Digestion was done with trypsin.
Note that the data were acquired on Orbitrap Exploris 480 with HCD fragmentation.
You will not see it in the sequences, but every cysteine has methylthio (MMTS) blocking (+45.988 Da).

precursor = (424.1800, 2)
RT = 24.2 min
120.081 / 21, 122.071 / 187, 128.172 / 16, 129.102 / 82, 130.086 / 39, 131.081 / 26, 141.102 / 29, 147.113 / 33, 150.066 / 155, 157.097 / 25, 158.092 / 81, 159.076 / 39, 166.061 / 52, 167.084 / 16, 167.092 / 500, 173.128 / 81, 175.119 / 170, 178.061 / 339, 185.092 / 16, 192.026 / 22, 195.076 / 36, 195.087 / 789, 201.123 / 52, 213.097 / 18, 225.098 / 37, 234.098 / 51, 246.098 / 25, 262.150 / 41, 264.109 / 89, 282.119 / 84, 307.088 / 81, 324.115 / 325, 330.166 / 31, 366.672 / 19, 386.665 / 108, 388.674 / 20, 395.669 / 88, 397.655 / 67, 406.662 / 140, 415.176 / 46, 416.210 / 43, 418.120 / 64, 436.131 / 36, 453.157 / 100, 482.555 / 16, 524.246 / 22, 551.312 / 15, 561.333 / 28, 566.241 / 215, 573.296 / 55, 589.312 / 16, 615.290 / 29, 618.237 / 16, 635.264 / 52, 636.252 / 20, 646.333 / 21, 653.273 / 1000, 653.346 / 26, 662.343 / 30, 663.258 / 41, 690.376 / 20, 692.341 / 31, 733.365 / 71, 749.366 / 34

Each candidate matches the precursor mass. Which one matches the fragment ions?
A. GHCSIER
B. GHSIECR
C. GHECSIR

B, sequence GHSIECR. How many b and y ions does each candidate match? 4 for A, 9 for B and 4 for C.

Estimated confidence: 0.99
Marked peaks:
y5 653.273
b2 195.087
a2 167.092
y2 324.115
y4 566.241
y1 175.119
y6-H2O^2 386.665
y3 453.157
b3-H2O 264.109
y6^2 395.669
b3 282.119
y2-NH3 307.088
int(SI-CO) 173.128
y1-NH3 158.092
y5-H2O 635.264
int(SI) 201.123
parent-H2O^2 415.176
int(HS) 225.098
y3-NH3 436.131
int(SIE) 330.166
b5 524.246
y5-NH3 636.252